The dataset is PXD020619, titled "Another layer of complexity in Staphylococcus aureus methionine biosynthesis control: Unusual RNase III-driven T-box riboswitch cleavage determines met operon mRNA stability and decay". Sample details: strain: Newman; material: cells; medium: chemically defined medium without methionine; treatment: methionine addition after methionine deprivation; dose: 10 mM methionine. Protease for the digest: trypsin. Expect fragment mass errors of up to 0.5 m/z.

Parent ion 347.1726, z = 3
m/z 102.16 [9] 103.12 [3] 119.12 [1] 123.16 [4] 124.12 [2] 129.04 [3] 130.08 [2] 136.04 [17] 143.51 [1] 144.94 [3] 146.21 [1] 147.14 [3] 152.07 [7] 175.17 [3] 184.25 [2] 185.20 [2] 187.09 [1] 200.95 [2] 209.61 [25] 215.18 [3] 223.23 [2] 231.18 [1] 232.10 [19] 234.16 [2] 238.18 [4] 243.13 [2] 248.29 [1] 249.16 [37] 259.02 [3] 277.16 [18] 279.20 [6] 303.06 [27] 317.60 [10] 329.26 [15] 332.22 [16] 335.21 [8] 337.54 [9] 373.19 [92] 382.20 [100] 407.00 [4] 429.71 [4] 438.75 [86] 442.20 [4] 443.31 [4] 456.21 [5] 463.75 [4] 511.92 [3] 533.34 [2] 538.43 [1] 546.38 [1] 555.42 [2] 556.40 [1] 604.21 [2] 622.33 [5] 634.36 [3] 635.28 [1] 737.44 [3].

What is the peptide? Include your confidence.
YLETDDRK (99%)

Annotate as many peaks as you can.
imm. Y (136.04), y1 (147.14), y3^2+ (209.61), a2 (249.16), b2 (277.16), y5^2+ (317.60), y6-H2O^2+ (373.19), y6^2+ (382.20), y7^2+ (438.75), b5 (622.33), y5 (634.36), y5 13C (635.28), b6 (737.44)

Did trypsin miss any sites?
The enzyme failed to cut after R7, giving a count of 1.

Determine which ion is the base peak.
m/z 382.20 represents y6^2+, namely the last 6 residues (ETDDRK), charge 2+.

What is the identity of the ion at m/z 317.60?
The peak at m/z 317.60 is assigned to y5^2+, which represents the last 5 residues (TDDRK), charge 2+.

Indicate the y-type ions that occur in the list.
y1, y3, y5, y6 and y7.